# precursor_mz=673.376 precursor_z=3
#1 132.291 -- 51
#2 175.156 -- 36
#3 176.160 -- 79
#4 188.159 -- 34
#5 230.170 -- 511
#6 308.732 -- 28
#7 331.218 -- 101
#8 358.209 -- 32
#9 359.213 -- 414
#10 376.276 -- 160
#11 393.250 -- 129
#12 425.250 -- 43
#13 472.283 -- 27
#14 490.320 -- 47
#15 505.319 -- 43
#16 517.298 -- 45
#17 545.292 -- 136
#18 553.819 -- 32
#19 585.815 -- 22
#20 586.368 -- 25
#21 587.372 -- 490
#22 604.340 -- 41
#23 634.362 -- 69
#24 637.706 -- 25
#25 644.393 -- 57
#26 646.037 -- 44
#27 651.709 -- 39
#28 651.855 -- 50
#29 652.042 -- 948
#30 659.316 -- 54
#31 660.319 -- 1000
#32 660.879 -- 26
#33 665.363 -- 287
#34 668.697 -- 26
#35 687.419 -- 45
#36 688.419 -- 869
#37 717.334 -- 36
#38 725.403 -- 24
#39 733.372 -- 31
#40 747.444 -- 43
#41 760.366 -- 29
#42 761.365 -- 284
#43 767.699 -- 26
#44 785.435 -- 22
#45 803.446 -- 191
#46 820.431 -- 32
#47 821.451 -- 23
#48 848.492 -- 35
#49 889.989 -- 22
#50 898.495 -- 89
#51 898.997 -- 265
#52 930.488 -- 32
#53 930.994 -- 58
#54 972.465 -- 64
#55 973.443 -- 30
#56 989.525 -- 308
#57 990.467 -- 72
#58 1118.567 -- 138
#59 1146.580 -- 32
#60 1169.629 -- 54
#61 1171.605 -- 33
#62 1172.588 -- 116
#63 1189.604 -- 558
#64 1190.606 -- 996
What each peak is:
- 230.170: tag ion
- 376.276: y1
- 425.250: b3^2
- 505.319: y2
- 585.815: b6^2
- 634.362: y3
- 652.042: precursor-CH4SO^3
- 747.444: y4
- 821.451: y10^2
- 848.492: y5
- 1169.629: y8
Suggested sequence: [TMT6plex]-M[Oxidation]K[TMT6plex]DGTYTLEEK[TMT6plex] (prob. 90%)
Elemental formula: C80[13C]12H151N16[15N]3O28S | Monoisotopic mass: 2017.1010 Da | Intensity explained: 20% | Protein: FMN-binding domain-containing protein (BWR10_11045, A0A0E3CLJ0) | Location: 180-190 | Protein's organism: Lacticaseibacillus rhamnosus
Apparently also in the isolation window: [TMT6plex]-EWDTPNK[TMT6plex], charge 2, m/z 674.37; its peaks: y2 490.320, b2 545.292, y3 587.372, b3 660.319, y4 688.419, b4 761.365, y5 803.446, b6 972.465, y6 989.525

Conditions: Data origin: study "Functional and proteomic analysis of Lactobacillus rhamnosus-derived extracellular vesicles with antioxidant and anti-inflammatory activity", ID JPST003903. Source organism: Lacticaseibacillus rhamnosus. Sample details: strain: BS-Pro-8 (KCTC 15876BP); material: bacterial vesicles (extracellular vesicles and cell-derived vesicles, pooled); method: TMT 6-plex, nano-LC C18, Orbitrap Exploris 480; tmt channels: extracellular vesicles and cell-derived vesicles. Proteolytic enzyme: trypsin. Frag. method: HCD.